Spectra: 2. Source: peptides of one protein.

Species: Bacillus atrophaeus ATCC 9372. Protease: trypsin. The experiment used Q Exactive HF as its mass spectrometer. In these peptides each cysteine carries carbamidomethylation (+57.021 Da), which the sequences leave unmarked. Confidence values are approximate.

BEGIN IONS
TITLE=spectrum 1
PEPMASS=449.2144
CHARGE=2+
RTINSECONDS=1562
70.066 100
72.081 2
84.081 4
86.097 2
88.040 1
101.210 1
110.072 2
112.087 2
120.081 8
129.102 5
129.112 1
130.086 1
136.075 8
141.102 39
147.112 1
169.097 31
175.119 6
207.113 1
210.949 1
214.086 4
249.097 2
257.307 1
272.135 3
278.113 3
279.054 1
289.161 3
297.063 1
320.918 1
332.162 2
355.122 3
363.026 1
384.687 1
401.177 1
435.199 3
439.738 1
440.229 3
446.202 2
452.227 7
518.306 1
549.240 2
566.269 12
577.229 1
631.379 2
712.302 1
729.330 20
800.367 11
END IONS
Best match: PAYNYNR (99%)
Matched peaks: 70.07 -> imm. P; 112.09 -> imm. R-NH3; 129.11 -> imm. R; 136.08 -> imm. Y; 141.10 -> a2; 169.10 -> b2; 175.12 -> y1; 272.14 -> y2-NH3; 278.11 -> int. YN; 289.16 -> y2; 332.16 -> b3; 435.20 -> y3-NH3; 446.20 -> b4; 452.23 -> y3; 549.24 -> y4-NH3; 566.27 -> y4; 712.30 -> y5-NH3; 729.33 -> y5; 800.37 -> y6

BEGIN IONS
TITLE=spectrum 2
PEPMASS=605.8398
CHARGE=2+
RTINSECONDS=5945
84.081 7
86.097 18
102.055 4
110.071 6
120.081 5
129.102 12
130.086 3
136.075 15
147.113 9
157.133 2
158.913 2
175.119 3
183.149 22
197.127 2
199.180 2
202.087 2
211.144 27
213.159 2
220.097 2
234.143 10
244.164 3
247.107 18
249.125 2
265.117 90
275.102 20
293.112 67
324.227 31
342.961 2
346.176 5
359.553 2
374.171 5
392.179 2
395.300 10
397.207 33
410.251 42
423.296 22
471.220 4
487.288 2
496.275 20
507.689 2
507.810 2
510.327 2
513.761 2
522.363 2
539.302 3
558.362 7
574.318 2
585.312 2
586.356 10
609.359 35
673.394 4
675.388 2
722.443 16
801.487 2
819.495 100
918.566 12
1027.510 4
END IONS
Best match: EYVPLLVYSK (99%)
Matched peaks: 84.08 -> imm. K-NH3; 86.10 -> imm. L/I; 102.06 -> a1; 129.10 -> y1-H2O; 130.09 -> y1-NH3; 136.08 -> imm. Y; 147.11 -> y1; 183.15 -> int. PL-CO; 197.13 -> int. VP; 211.14 -> int. PL; 213.16 -> int. LV; 234.14 -> y2; 265.12 -> a2; 275.10 -> b2-H2O; 293.11 -> b2; 324.23 -> int. PLL; 374.17 -> b3-H2O; 392.18 -> b3; 397.21 -> y3; 410.25 -> y7^2; 423.30 -> int. VPLL; 471.22 -> b4-H2O; 496.28 -> y4; 586.36 -> int. PLLVY; 609.36 -> y5; 673.39 -> int. PLLVYS; 722.44 -> y6; 801.49 -> y7-H2O; 819.50 -> y7; 918.57 -> y8

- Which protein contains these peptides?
  Phosphopentomutase (deoB, A0ABN3ZCT4).

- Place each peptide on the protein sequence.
  PAYNYNR (2-8), EYVPLLVYSK (344-353).

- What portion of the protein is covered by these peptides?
  They cover 4% of the protein, 17 of its 394 residues.